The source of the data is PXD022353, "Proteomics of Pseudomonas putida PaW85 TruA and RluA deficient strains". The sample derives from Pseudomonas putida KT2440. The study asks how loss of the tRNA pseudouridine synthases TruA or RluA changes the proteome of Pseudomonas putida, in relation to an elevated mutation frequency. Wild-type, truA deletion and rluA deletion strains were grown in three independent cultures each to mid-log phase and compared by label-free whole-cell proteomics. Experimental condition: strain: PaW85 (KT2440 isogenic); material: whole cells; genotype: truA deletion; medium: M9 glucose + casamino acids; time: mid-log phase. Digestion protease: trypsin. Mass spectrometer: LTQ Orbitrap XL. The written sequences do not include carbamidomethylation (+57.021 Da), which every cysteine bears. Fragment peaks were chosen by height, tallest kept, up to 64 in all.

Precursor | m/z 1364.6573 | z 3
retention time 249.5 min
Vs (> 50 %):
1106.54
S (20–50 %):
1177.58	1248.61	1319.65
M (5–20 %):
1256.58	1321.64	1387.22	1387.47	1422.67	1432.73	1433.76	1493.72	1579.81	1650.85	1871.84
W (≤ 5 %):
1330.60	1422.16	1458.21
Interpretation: CAGFIHKGNEGVMVGGDAAPELTEAFLAAAPSIAEAYEAR picked at isotope +1
P(correct): 0.55
Other contenders: something else 0.45
Observed mass: 4090.950 Da (M+1 peak)
Assigned peaks:
ion	m/z
y10	1106.54
y12	1248.61
y13	1319.65
y11	1177.58
y14	1432.73
b19	1871.84
b25²⁺	1256.58
y15	1579.81
y16	1650.85
b28²⁺	1422.16